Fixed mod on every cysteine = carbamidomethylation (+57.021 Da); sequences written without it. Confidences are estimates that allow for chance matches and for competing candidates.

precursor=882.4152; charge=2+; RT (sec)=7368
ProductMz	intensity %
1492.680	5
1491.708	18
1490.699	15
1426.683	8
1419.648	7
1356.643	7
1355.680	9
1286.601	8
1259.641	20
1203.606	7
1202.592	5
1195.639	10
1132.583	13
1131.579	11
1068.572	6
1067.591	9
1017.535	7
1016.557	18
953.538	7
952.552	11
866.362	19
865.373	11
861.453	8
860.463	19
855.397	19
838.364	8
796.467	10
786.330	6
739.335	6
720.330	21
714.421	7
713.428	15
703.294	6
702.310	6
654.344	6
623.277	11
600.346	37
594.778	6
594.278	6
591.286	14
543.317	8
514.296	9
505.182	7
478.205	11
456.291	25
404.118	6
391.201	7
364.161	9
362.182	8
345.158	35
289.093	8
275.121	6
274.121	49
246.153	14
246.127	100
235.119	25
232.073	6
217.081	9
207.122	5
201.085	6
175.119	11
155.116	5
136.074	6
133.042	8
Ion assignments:
mz,ion
175.119,y1 +R
246.153,y2 +A
456.291,y4 +PI
543.317,y5 +S
600.346,y6 +G
713.428,y7 +I
860.463,y8 +M(+15.99)
1016.557,y10 +GV
1131.579,y11 +D
1259.641,y13 +GA
1419.648,y14 +C
1490.699,y15 +A
274.121,b2 +CI
345.158,b3 +A
505.182,b4 +C
796.467,y8-CH4SO
952.552,y10-CH4SO
1195.639,y13-CH4SO
133.042,a1
246.127,a2
232.073,internal-AC
289.093,internal-ACG
1132.583,y11 iso1
1491.708,y15 iso1
Proposed peptide: CIACGADGVM(+15.99)IGSPIAR
How sure: secure, 99%
Modifications: oxidation on M10
Formula: C71H122N22O24S3
Calculated mass: 1762.8164 Da
Bond coverage: 12 of 16
Observed mass: 1762.816 Da
Residues whose order the peaks leave open: C1-I2, G5-A6, G8-V9, P14-I15

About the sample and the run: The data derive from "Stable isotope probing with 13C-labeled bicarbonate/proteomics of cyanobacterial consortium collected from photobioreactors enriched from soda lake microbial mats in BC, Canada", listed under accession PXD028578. Sample conditions: organism: cyanobacterial consortium (Candidatus Phormidium alkaliphilum with heterotrophic bacteria); material: cell pellet; treatment: 13C-bicarbonate (2% 13C); setting: stirred photobioreactor, 16:8 h light:dark. The enzyme used for digestion was trypsin. The fragmentation method was HCD, and the measurements were made on Q Exactive.